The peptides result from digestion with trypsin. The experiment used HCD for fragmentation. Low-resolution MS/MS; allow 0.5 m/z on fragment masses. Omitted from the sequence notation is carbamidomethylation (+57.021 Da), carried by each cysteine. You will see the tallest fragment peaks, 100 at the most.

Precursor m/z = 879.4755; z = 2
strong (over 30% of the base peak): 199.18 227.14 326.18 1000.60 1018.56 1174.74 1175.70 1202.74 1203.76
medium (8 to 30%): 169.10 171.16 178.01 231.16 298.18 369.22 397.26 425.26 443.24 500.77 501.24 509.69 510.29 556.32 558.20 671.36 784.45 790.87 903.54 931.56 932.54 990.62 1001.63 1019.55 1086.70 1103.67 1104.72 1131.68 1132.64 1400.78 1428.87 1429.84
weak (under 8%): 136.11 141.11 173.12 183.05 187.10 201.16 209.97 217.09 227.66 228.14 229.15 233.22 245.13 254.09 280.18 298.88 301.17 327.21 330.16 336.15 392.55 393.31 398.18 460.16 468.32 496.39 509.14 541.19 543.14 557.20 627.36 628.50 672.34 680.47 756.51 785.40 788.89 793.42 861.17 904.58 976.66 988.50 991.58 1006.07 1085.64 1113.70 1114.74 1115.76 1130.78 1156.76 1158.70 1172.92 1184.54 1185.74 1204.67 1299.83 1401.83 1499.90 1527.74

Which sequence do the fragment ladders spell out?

The precursor m/z of 879.4755 at charge 2+ translates to a neutral mass of 1756.936 Da.

y-ion ladder, read starting at the C-terminus, from H2O plus a proton (19.018):
y2 231.16: +212.14 = a gap consistent with D + P, or L/I + V
y3 330.16: +99.00 = V
y5 556.32: +226.16 = a gap consistent with E + P, or L/I + L/I
y6 627.36: +71.04 = A
From: last y ion; to: whole peptide (MH+); difference: 1130.58 = residues left unassigned

The b-ion series, read from the N-terminus, with a start of 1.007 (one proton):
b(n) 443.24: +442.23 = residues left unassigned
b(n) 558.20: +114.96 = D
b(n) 671.36: +113.16 = L/I
b(n) 784.45: +113.09 = L/I
b(n) 931.56: +147.11 = F
b(n) 1018.56: +87.00 = S
b(n) 1131.68: +113.12 = L/I
b(n) 1202.74: +71.06 = A
b(n) 1299.83: +97.09 = P
b(n) 1428.87: +129.04 = E
MH+ less water exceeds the last b ion by 311.06, corresponding to residues left unassigned

So far the sequence reads [gap 442.23]DLLFSLAPEV[gap 212.14], with masses in place of the unread parts. L stands for leucine or isoleucine, which have the same mass.

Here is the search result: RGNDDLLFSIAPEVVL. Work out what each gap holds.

RGND weighs 442.192, for the gap of 442.23.
VL weighs 212.152, for the gap of 212.14.
Peptide mass: 1756.936 Da (calculated).

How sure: 99%
Peak identities:
  231.16 y2
  330.16 y3
  425.26 b4-18
  443.24 b4
  541.19 b5-17
  556.32 y5
  557.20 y5 13C
  558.20 b5
  627.36 y6
  671.36 b6
  672.34 b6 13C
  756.51 a7
  784.45 b7
  785.40 b7 13C
  903.54 a8
  931.56 b8
  932.54 b8 13C
  1000.60 b9-18
  1001.63 b9-18 13C
  1018.56 b9
  1019.55 b9 13C
  1103.67 a10
  1113.70 b10-18
  1131.68 b10
  1132.64 b10 13C
  1185.74 b11-17
  1202.74 b11
  1203.76 b11 13C
  1299.83 b12
  1400.78 a13
  1428.87 b13
  1429.84 b13 13C
  1499.90 a14